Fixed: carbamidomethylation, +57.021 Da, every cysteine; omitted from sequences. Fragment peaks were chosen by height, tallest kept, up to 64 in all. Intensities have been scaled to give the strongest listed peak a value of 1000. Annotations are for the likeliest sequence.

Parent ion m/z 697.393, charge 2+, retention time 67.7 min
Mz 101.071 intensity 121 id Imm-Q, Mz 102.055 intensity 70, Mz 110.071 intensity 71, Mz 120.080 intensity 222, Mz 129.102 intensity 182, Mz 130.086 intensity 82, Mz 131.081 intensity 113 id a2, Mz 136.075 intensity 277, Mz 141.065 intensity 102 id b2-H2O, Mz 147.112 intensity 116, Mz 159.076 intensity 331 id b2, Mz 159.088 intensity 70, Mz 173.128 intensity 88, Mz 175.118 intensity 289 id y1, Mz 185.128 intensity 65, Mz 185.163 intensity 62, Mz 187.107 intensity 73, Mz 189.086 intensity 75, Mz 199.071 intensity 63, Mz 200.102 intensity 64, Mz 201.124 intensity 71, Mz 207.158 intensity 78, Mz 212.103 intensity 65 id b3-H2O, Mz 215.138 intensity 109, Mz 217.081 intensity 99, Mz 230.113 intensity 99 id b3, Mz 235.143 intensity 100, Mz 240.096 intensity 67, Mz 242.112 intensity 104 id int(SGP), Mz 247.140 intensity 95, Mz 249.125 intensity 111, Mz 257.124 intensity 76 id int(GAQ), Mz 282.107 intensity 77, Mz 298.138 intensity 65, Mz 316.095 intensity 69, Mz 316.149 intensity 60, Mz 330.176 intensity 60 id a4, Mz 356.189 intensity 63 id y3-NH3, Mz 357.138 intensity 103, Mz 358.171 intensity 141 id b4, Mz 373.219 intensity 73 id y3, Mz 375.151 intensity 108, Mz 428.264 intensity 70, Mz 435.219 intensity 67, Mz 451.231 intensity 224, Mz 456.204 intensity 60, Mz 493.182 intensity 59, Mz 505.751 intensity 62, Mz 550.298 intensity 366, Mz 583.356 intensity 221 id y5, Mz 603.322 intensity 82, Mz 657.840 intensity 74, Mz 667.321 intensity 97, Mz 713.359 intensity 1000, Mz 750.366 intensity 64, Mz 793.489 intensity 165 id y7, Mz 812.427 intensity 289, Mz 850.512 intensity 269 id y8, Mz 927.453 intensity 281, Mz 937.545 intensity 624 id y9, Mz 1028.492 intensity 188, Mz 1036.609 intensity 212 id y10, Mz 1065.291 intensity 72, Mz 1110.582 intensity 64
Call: TGAQVSGPIPLPTR [near certain, 99%]
Calculated mass: 1392.7725 Da | Bonds covered: 9 of 13 | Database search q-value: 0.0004

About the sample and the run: Metaproteomics of free-living bacterioplankton (0.2–3 µm) during a North Sea spring phytoplankton bloom, sampled at 7 am and 9 pm on three consecutive days to resolve semi-diurnal changes, plus single morning samples six days before and four days after to capture longer-term changes. Each filter was analysed in replicate by gel fractionation LC-MS/MS. Seawater sequentially filtered (10, 3, 0.2 µm); 0.2 µm filter proteins extracted, TCA precipitated, SDS-PAGE separated into 20 gel slices, in-gel trypsin digestion; label-free LC-MS/MS on Q Exactive. Sample conditions: organism: bacterioplankton community (unclassified bacteria); material: seawater, 0.2-3 µm filter fraction (free-living bacteria); setting: coastal North Sea, 1 m depth, spring phytoplankton bloom; time: sampling day 7; time of day: 9 pm (late); fraction: gel slice 19. The sample was digested using trypsin. Peptides were fragmented with HCD and the spectra were recorded on Q Exactive.